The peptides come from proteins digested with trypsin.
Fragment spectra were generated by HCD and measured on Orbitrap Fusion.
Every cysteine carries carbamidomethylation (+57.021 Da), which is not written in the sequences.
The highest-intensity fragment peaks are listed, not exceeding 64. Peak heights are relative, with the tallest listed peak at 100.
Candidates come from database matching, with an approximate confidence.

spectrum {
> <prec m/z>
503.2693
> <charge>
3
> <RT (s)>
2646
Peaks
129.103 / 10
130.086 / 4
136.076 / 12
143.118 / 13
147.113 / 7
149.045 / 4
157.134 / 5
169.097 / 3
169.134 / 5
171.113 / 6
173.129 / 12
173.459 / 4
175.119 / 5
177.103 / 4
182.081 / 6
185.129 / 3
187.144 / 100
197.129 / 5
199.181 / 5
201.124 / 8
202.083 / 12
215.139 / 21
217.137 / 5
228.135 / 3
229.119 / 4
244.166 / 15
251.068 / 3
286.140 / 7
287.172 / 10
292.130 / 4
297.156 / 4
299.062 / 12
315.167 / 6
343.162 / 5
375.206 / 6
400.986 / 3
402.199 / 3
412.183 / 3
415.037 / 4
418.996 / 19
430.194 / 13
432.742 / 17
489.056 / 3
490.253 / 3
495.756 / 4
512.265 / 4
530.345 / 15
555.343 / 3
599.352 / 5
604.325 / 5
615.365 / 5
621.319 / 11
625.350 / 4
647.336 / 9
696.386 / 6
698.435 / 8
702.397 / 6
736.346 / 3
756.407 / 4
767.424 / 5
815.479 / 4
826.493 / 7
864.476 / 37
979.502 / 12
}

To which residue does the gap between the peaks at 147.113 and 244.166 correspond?
The two peaks differ by 97.053; this matches proline (P), residue mass 97.053.

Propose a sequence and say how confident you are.
TLSGGLDPAALHMPK 99%

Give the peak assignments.
129.103 is y1-H2O; 130.086 is y1-NH3; 143.118 is internal-GL-CO; 147.113 is y1; 157.134 is internal-AL-CO; 169.097 is internal-PA; 171.113 is internal-GL; 173.129 is internal-LS-CO; 185.129 is internal-AL; 187.144 is a2; 197.129 is b2-H2O; 201.124 is internal-LS; 202.083 is internal-SGG; 215.139 is b2; 228.135 is internal-GGL; 229.119 is internal-LD; 244.166 is y2; 286.140 is internal-GLD; 315.167 is internal-LSGG; 343.162 is internal-GGLD; 375.206 is y3; 432.742 is y8++; 490.253 is y9++; 512.265 is y4; 621.319 is internal-PAALHM; 625.350 is y5; 647.336 is y13++; 696.386 is y6; 767.424 is y7; 864.476 is y8; 979.502 is y9